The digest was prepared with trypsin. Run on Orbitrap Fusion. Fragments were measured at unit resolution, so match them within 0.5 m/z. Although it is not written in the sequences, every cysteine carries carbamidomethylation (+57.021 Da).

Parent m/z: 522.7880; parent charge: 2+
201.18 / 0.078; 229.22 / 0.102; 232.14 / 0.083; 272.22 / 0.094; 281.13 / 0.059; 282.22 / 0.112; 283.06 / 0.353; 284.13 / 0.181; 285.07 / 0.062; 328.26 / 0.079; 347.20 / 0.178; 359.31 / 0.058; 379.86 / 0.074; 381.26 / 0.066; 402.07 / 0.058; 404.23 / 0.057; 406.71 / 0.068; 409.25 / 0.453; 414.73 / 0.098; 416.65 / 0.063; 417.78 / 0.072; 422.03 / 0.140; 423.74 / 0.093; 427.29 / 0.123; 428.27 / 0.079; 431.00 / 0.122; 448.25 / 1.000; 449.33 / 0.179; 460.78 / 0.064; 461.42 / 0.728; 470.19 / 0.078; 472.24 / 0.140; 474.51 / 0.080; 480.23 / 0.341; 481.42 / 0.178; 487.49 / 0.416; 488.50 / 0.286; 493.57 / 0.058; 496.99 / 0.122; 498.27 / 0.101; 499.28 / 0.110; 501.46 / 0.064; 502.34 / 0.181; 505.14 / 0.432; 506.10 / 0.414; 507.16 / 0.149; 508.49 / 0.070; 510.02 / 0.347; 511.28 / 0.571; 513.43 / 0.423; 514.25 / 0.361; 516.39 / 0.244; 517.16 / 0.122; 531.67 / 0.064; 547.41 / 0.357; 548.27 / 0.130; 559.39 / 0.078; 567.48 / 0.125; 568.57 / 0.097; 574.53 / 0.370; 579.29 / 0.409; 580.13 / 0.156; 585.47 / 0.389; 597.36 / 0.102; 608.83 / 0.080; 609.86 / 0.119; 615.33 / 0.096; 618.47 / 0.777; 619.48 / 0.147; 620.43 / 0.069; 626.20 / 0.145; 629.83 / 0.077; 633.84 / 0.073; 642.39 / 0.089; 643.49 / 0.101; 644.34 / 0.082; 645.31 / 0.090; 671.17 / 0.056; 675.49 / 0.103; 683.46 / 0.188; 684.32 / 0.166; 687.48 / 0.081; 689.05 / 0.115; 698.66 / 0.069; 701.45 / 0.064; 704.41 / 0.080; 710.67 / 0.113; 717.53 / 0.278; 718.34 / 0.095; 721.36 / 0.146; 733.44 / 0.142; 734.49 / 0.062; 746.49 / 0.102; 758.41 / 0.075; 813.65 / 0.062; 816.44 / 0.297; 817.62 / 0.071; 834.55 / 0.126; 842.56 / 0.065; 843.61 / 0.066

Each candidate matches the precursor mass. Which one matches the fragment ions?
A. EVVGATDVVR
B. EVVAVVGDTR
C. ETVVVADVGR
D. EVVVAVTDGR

D. b and y ions with a match: 6 for A, 9 for B, 3 for C and 15 for D.

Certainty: almost certain
Fragment matches: 201.18: a2 | 229.22: b2 | 232.14: y2 | 328.26: b3 | 347.20: y3 | 359.31: y7(2+) | 427.29: b4 | 448.25: y4 | 449.33: y4 13C | 547.41: y5 | 548.27: y5 13C | 618.47: y6 | 619.48: y6 13C | 717.53: y7 | 718.34: y7 13C | 813.65: b8 | 816.44: y8 | 817.62: y8 13C | 842.56: a9